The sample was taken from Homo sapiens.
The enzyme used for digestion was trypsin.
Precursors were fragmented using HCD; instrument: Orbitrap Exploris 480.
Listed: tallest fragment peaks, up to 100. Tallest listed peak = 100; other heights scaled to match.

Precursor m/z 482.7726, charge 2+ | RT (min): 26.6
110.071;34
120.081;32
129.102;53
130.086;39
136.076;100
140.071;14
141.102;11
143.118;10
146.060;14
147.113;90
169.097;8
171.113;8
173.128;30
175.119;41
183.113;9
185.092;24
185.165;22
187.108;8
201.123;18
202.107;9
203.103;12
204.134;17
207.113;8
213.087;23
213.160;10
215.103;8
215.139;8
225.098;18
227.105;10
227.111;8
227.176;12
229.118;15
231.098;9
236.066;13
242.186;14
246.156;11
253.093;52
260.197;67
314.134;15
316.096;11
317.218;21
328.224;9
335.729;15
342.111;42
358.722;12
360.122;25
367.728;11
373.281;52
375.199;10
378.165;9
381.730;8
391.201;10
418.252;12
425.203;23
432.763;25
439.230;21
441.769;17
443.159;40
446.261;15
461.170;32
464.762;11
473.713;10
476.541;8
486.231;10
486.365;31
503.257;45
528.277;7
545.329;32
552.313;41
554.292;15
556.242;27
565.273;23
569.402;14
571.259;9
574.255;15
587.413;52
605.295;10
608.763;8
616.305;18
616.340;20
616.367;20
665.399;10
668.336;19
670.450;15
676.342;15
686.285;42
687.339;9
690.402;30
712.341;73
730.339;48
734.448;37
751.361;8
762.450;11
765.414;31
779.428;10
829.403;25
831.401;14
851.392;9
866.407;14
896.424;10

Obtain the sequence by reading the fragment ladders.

Precursor m/z 482.7726 at 2+ works out to 963.531 Da neutral mass.

We read the y series from the C-terminus, starting from water plus a proton (19.018):
y1 147.113: +128.095 = K
y2 260.197: +113.084 = L/I
y3 373.281: +113.084 = L/I
y4 486.365: +113.084 = L/I
y5 587.413: +101.048 = T
y6 734.448: +147.035 = M(+15.99)
The gap from the last y ion to the whole peptide (MH+) is 230.09, which corresponds to maybe E + T, or M + V; order not shown

Result: [230.09]M[Oxidation]TLLLK, incomplete where a mass is shown. Read L as L or I.

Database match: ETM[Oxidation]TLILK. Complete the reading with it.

- ET: calculated 230.090, observed 230.09
The whole peptide comes to 963.531 Da, against 963.531 measured.

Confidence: 99%
Peak identities:
y(1)-H2O: 129.10
y(1)-NH3: 130.09
y(1): 147.11
a(2): 203.10
b(2)-H2O: 213.09
b(2): 231.10
y(2)-H2O: 242.19
y(2): 260.20
b(3)-CH4SO: 314.13
int. TLI: 328.22
y(6)-CH4SO²⁺: 335.73
y(6)-H2O²⁺: 358.72
b(3)-H2O: 360.12
y(6)²⁺: 367.73
y(3): 373.28
y(7)²⁺: 418.25
b(4)-H2O: 461.17
y(4): 486.37
y(5)-H2O: 569.40
b(5)-H2O: 574.26
y(5): 587.41
y(6)-CH4SO: 670.45
b(6)-H2O: 687.34
y(6): 734.45